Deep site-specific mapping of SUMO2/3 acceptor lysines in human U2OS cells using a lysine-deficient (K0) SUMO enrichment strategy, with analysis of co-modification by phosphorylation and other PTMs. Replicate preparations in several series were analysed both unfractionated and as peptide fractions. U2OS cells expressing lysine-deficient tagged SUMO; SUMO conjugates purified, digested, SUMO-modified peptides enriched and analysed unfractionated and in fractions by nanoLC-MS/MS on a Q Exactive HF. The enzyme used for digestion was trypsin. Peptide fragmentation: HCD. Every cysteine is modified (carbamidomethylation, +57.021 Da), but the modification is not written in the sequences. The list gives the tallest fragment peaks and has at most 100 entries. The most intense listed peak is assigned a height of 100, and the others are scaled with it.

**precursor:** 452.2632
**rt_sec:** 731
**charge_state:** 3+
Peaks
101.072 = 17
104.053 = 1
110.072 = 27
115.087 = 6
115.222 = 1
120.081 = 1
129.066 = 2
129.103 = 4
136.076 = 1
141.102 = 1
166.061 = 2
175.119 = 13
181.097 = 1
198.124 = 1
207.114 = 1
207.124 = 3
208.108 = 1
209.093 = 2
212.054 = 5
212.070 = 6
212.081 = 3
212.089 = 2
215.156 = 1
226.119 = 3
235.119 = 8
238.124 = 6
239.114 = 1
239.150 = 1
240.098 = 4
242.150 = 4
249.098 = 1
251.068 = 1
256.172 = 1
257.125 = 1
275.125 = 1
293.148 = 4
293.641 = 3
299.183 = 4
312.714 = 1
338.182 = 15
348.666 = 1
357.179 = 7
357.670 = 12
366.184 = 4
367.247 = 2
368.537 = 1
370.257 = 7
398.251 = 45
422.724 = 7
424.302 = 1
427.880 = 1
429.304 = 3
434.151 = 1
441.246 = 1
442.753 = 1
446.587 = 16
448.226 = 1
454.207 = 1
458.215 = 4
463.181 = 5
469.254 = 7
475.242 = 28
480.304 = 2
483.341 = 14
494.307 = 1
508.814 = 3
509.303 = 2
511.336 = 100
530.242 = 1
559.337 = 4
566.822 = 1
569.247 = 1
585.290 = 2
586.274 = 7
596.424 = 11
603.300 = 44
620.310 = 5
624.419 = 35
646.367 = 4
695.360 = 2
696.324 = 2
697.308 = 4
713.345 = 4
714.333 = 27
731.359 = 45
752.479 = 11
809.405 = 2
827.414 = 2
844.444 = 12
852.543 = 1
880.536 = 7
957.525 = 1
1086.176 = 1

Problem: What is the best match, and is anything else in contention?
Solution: RAAVLIQQHYR - confident

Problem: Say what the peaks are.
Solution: 175.119 = y_1, 338.182 = y_2, 475.242 = y_3, 238.124 = y_3++, 603.300 = y_4, 731.359 = y_5, 366.184 = y_5++, 844.444 = y_6, 422.724 = y_6++, 957.525 = y_7, 299.183 = b_3, 398.251 = b_4, 511.336 = b_5, 256.172 = b_5++, 624.419 = b_6, 312.714 = b_6++, 752.479 = b_7, 880.536 = b_8, 509.303 = b_9++, 458.215 = y_3-NH3, 585.290 = y_4-H2O, 586.274 = y_4-NH3, 293.641 = y_4-NH3++, 714.333 = y_5-NH3, 357.670 = y_5-NH3++, 827.414 = y_6-NH3, 494.307 = b_5-NH3, 370.257 = a_4, 483.341 = a_5, 596.424 = a_6, 852.543 = a_8, 446.587 = precursor-NH3+++, 242.150 = IQ internal, 257.125 = QQ internal, 101.072 = Q immonium, 110.072 = H immonium, 136.076 = Y immonium

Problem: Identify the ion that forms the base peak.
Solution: At m/z 511.336: b_5, corresponding to the first 5 residues (RAAVL), charge 1+.

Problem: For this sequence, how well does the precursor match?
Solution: Calculated m/z: 452.2616; error: +3.6 ppm.